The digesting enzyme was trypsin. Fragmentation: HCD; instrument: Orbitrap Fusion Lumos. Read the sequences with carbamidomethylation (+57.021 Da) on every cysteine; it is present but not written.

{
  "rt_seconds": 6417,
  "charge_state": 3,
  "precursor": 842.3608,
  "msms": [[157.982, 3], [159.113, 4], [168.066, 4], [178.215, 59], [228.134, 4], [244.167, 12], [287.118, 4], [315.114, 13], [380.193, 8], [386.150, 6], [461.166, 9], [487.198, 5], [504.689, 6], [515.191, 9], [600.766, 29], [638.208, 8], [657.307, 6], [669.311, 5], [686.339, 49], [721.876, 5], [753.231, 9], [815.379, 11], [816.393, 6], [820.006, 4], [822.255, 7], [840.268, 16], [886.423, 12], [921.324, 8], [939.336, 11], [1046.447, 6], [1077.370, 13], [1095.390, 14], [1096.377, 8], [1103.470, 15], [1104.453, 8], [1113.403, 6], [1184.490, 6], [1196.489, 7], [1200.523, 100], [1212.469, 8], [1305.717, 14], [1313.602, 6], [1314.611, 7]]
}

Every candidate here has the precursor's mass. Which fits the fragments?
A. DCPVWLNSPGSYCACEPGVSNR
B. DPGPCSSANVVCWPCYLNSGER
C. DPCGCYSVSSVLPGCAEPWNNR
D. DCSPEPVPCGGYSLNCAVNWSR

C

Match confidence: 0.99
Matched peaks:
* 686.339 = y5
* 815.379 = y6
* 886.423 = y7
* 1046.447 = y8
* 1103.470 = y9
* 1200.523 = y10
* 600.766 = y10^2
* 1313.602 = y11
* 657.307 = y11^2
* 753.231 = b6
* 840.268 = b7
* 939.336 = b8
* 1113.403 = b10
* 1212.469 = b11
* 669.311 = y5-NH3
* 822.255 = b7-H2O
* 921.324 = b8-H2O
* 1095.390 = b10-H2O
* 315.114 = internal PCG
* 386.150 = internal PGCA
* 515.191 = internal PGCAE
* 638.208 = internal PCGCY
* 1314.611 = y11 13C